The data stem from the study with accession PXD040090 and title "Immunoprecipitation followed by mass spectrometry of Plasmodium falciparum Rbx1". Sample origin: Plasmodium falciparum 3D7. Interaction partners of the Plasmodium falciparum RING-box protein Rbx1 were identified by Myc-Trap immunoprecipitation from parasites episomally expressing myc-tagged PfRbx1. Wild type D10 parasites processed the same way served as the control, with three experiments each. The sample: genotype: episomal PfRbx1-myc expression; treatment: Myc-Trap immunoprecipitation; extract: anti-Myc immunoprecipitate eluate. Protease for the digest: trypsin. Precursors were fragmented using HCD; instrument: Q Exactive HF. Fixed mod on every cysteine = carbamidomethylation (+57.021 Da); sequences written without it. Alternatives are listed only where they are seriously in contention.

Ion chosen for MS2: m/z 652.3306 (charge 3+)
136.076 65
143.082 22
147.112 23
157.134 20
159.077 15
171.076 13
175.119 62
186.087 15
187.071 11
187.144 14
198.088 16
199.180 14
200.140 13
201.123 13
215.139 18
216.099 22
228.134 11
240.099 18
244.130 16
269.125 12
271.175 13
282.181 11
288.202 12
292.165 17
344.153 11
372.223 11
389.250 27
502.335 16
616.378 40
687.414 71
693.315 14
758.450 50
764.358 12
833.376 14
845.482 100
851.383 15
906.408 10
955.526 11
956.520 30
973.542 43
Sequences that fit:
1. YKN[+0.9840]SAAGASMQSAANITLR [fairly high]
Modifications: deamidation on N3 | Elemental formula: C81H135N25O29S | Theoretical neutral mass: 1953.9578 Da | Precursor mass error: +6.2 ppm | Species: Plasmodium falciparum | Order taken from the database: Y1-K2, N3-G7
Identified fragments:
136.076 65 Y immonium
143.082 22 int. AA
147.112 23 ?
157.134 20 ?
159.077 15 int. SA
171.076 13 ?
175.119 62 y1
186.087 15 int. AN
187.071 11 ?
187.144 14 int. IT-CO
198.088 16 int. QS-H2O
199.180 14 ?
200.140 13 int. NI-CO
201.123 13 ?
215.139 18 int. IT
216.099 22 int. QS
228.134 11 int. NI
240.099 18 ?
244.130 16 int. KN[+0.9840]
269.125 12 ?
271.175 13 y2-NH3
282.181 11 ?
288.202 12 y2
292.165 17 b2
344.153 11 ?
372.223 11 y3-NH3
389.250 27 y3
502.335 16 y4
616.378 40 y5
687.414 71 y6
693.315 14 b7
758.450 50 y7
764.358 12 b8
833.376 14 b9-H2O
845.482 100 y8
851.383 15 b9
906.408 10 ?
955.526 11 y9-H2O
956.520 30 y9-NH3
973.542 43 y9